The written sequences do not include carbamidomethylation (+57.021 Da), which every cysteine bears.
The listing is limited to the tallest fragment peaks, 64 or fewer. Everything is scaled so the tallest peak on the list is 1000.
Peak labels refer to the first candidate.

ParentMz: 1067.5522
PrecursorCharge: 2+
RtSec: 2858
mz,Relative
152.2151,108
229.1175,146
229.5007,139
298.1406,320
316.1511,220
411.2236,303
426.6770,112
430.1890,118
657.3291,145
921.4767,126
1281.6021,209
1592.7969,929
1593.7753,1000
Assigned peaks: [(921.48, "y7"), (1281.60, "y10 +MND"), (1592.80, "y13 +PTL"), (229.12, "b2 +EV"), (316.15, "b3 +S"), (298.14, "b3-H2O"), (411.22, "b4-H2O")]
Interpretation: EVSLLPTLMNDIIENYNR 90%
Modifications: none; Precursor error: +5.7 ppm; Explained intensity: 58%; Bond coverage: 5 of 17; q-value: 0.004; Observed mass: 2133.090 Da

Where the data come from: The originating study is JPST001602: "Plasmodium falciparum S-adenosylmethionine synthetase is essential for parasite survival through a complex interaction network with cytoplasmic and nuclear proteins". The proteins had been digested by trypsin. How were the ions fragmented? By HCD.